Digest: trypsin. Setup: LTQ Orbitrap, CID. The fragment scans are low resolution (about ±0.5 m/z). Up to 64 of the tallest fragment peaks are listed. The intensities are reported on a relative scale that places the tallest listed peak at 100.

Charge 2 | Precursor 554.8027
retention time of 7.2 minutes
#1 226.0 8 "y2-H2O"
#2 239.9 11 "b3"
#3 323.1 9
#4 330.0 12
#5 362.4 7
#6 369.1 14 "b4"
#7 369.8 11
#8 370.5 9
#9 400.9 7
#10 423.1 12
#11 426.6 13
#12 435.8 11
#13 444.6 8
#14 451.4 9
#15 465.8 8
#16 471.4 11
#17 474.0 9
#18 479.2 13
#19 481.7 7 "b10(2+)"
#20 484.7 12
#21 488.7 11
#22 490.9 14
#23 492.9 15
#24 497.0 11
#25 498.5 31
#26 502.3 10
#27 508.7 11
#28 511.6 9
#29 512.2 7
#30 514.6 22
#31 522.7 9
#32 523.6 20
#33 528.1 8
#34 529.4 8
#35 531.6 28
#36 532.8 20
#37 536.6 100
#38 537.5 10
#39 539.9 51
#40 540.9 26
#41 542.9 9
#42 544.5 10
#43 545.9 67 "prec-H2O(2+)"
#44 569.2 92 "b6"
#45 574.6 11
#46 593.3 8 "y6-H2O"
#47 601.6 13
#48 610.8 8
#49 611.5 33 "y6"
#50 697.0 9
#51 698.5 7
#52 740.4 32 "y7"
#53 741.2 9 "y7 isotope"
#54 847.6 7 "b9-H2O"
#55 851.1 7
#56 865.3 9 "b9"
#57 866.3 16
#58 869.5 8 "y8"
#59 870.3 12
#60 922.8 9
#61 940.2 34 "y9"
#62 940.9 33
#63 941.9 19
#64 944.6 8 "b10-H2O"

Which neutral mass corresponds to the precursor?
Using (m/z − 1.00728) × 2, the mass is 1107.591 Da.

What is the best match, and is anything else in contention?
PAAEEAPAKPK (99%)

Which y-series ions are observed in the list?
y6, y7, y8 and y9.

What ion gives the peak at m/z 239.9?
The ion at m/z 239.9 is b3, corresponding to the first 3 residues (PAA), charge 1+.

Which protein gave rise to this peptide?
Large ribosomal subunit protein bL17 (rplQ, A0ABQ0E987), residues 141 to 151.